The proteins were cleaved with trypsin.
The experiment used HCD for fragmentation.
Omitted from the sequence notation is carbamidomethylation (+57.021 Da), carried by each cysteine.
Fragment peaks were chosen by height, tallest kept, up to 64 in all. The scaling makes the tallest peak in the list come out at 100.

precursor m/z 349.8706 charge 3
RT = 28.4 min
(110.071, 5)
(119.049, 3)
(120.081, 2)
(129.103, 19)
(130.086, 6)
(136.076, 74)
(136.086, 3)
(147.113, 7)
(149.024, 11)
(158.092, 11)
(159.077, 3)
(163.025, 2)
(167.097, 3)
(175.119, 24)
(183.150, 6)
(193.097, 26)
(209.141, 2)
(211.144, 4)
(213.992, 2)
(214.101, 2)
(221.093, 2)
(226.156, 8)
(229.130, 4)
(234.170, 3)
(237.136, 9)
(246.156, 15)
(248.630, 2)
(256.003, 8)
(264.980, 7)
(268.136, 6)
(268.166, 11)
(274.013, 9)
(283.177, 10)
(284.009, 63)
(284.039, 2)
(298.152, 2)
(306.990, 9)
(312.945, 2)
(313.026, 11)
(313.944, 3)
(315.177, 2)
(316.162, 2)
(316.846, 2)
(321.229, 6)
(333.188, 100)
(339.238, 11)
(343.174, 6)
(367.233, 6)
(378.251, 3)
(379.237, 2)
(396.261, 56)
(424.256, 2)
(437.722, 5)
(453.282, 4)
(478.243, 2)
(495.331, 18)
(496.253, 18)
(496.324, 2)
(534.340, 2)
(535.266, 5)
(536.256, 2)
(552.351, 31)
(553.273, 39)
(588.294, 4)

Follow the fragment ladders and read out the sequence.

Precursor m/z 349.8706 at 3+ works out to 1046.590 Da neutral mass.

y ions in order from the C-terminus, measured from water plus a proton (19.018):
y1 175.119: +156.101 = R
y2 246.156: +71.037 = A
y3 333.188: +87.032 = S
y4 496.253: +163.065 = Y
y5 553.273: +57.020 = G
Delta mass, final y ion to intact peptide (MH+): 494.32 = a stretch of undetermined residues

b series, reading in from the N-terminus, initial value a proton (1.007):
b2 226.156: +225.149 = a gap, perhaps K + P
b3 339.238: +113.082 = L/I
b4 396.261: +57.023 = G
b5 495.331: +99.070 = V
b6 552.351: +57.020 = G

What the steps support is <225.149>LGVGYSAR; they leave the rest open. Any L could be I.

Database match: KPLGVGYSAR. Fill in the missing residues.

Gap 225.149 -> KP (225.148)
Whole peptide: calculated 1046.587 Da, measured 1046.590.

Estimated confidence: secure, 99%
Labelled peaks:
333.188  y(3)
136.076  immonium Y
396.261  b(4)
553.273  y(5)
552.351  b(6)
193.097  internal GY-CO
175.119  y(1)
495.331  b(5)
496.253  y(4)
246.156  y(2)
268.166  b(6)-NH3++
158.092  y(1)-NH3
339.238  b(3)
226.156  b(2)
367.233  internal PLGV
268.136  y(5)-H2O++
183.150  internal PL-CO
321.229  b(3)-H2O
535.266  y(5)-H2O
211.144  internal PL
229.130  y(2)-NH3
159.077  internal SA
167.097  y(3)++
378.251  b(4)-H2O
316.162  y(3)-NH3
248.630  y(4)++
221.093  internal GY
424.256  internal PLGVG
534.340  b(6)-H2O
315.177  y(3)-H2O
478.243  y(4)-H2O
379.237  b(4)-NH3